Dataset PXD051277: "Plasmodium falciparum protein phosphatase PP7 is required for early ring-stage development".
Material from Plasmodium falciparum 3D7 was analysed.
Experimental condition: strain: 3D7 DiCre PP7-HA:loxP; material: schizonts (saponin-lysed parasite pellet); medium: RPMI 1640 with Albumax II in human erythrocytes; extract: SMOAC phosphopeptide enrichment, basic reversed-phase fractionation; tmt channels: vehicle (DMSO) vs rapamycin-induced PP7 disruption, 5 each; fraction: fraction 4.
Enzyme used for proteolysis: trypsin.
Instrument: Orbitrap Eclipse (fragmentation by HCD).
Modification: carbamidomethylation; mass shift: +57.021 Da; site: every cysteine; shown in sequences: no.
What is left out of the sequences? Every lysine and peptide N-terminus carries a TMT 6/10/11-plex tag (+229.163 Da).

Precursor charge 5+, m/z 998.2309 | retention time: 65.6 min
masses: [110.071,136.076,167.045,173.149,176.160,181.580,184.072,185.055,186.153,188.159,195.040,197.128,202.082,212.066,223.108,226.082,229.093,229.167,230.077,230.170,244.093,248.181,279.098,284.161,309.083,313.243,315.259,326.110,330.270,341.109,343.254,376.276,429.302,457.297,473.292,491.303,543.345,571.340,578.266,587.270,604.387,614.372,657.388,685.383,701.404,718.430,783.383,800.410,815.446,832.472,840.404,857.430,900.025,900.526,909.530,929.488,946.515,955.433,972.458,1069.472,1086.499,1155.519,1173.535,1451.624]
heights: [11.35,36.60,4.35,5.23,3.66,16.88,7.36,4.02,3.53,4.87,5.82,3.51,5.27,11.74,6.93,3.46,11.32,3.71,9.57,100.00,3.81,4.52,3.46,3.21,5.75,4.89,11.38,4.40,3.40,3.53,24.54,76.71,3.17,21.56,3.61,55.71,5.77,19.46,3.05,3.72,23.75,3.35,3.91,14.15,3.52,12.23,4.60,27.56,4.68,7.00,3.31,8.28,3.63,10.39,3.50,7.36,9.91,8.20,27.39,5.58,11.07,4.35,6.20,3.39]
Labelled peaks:
376.276 y1 +K
491.303 y2 +D
604.387 y3 +L
718.430 y4 +N
832.472 y5 +N
946.515 y6 +N
343.254 b1 +L
457.297 b2 +N
571.340 b3 +N
685.383 b4 +N
800.410 b5 +D
857.430 b6 +G
972.458 b7 +D
1086.499 b8 +N
1173.535 b9 +S
1451.624 b11 +YD
473.292 y2-H2O
701.404 y4-NH3
815.446 y5-NH3
929.488 y6-NH3
783.383 b5-NH3
840.404 b6-NH3
955.433 b7-NH3
1069.472 b8-NH3
1155.519 b9-H2O
315.259 a1
429.302 a2
543.345 a3
657.388 a4
184.072 int NS-H2O
202.082 int NS
226.082 int NE-H2O
229.093 int NN
230.077 int ND
244.093 int NE
279.098 int YD
110.071 imm. H
136.076 imm. Y
230.170 cleaved tag
Candidate: LNNNDGDNSYDNENDM(ox)INNDYNERHSGNNS(ph)YINNNLDK
How sure: tentative, 40%
Next best: LNNNDGDNSYDNENDM(ox)INNDYNERHS(ph)GNNSYINNNLDK (doubtful, 35%); LNNNDGDNSYDNENDM(ox)INNDY(ph)NERHSGNNSYINNNLDK (doubtful, 5%)
Too few site-determining ions to place the modification firmly.
Protein's organism: Plasmodium falciparum; Neutral mass: 4986.118 Da